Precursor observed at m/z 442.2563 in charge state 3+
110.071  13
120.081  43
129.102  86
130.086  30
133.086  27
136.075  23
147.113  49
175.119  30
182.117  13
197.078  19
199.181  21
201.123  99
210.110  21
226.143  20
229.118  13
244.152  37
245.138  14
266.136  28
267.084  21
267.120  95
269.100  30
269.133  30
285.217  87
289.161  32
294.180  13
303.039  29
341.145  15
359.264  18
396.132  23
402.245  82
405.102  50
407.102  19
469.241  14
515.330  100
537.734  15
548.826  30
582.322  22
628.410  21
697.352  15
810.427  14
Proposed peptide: DLKPQN(deam)LLINR, fairly high, 90%; or DLKPQ(deam)NLLINR, very low, 10%
Positional isomers that this scan does not fully resolve.
Mods: deamidation on N6; Precursor mass error: -3.0 ppm; Cleavages seen: 7 of 10; From protein: Cyclin-dependent kinase 5 (CDK5, Q00535); Protein's organism: Homo sapiens; Neutral mass: 1323.747 Da; Residues the ladder does not order: D1-L2, K3-Q5
Peak identities for the first candidate:
ion	m/z
y1	175.119
a2	201.123
b2	229.118
y2	289.161
int. PQN(deam)	341.145
y3	402.245
int. KPQN(deam)	469.241
y4	515.330
y9(2+)	548.826
b5	582.322
y5	628.410
b6	697.352
b7	810.427

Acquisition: The sample was taken from Homo sapiens. The proteins underwent trypsin digestion. The method of fragmentation was HCD.